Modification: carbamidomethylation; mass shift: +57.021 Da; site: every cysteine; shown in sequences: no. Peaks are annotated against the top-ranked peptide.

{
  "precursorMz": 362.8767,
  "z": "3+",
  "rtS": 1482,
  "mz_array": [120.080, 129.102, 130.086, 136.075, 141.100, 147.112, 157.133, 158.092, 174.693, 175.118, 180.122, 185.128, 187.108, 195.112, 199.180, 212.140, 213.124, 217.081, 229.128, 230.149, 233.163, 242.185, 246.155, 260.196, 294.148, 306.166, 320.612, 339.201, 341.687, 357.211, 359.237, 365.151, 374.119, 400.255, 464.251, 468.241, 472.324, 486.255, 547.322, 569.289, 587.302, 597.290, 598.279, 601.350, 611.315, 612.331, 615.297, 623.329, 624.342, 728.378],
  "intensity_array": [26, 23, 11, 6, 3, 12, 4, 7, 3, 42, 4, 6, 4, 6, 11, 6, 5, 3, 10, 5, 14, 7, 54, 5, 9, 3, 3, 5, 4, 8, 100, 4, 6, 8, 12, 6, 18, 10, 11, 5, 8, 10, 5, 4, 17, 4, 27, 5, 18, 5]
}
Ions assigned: internal IA-CO (157.133), y(1)-NH3 (158.092), y(1) (175.118), y(3)++ (180.122), internal IA (185.128), y(2)-NH3 (229.128), b(2) (242.185), y(2) (246.155), b(3)-H2O (339.201), b(3) (357.211), y(3) (359.237), internal DEE (374.119), b(4)-H2O (468.241), y(4) (472.324), b(4) (486.255), a(5) (587.302), b(5)-H2O (597.290), b(5) (615.297), b(6) (728.378)
Peptide call: KLDEEIIAR
Confidence in the match: 0.99
PTMs: none | Calculated mass: 1085.6081 Da | Backbone bonds with an ion: 7 of 8 | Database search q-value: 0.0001

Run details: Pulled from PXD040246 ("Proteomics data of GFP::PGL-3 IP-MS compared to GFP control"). The specimen is from Caenorhabditis elegans. Experimental condition: material: embryos; treatment: heat stress (26 °C); extract: GFP-Trap immunoprecipitation. Protein cleavage by trypsin. Which instrument and fragmentation? Orbitrap Exploris 480 and HCD.